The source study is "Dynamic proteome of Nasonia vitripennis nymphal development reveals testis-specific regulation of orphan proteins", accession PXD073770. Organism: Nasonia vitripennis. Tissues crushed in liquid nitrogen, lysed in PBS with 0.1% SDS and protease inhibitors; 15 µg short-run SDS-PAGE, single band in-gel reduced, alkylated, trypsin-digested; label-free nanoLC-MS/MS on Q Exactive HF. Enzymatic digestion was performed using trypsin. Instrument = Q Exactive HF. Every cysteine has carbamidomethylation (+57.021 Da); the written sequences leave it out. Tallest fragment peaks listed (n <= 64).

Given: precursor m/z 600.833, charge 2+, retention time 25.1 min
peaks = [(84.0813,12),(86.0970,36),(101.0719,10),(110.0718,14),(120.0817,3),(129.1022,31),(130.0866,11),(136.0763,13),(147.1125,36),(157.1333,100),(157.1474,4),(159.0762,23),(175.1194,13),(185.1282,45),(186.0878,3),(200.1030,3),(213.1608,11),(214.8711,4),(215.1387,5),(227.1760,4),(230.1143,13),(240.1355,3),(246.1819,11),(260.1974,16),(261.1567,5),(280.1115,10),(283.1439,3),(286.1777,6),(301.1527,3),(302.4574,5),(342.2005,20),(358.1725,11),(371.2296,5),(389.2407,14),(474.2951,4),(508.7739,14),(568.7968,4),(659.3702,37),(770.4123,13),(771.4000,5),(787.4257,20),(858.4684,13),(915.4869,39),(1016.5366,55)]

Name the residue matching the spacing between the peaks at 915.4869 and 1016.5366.
Here the gap is 101.0497, a match for threonine (T) with its residue mass of 101.0477.

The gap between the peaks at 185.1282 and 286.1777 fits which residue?
Delta = 101.0495; match: threonine (T) (residue mass 101.0477).

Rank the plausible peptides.
1. AITGAQGQEVVK (confident, 99%)

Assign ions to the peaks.
84.08 is K-NH3 immonium, 86.10 is L/I immonium, 101.07 is Q immonium, 129.10 is y1-H2O, 130.09 is y1-NH3, 147.11 is y1, 157.13 is a2, 159.08 is int TG, 185.13 is b2, 186.09 is int QG, 200.10 is int AQ, 215.14 is int IT, 230.11 is int TGA, 246.18 is y2, 286.18 is b3, 358.17 is int TGAQ, 474.30 is y4, 508.77 is y10(2+), 659.37 is y6, 770.41 is y7-NH3, 787.43 is y7, 858.47 is y8, 915.49 is y9, 1016.54 is y10

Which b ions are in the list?
b2 and b3.

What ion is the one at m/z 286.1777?
m/z: 286.1777 | Ion: b3 | Description: the first 3 residues (AIT), charge 1+

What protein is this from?
transketolase (100115215, A0A7M7G1J0), residues 264 to 275.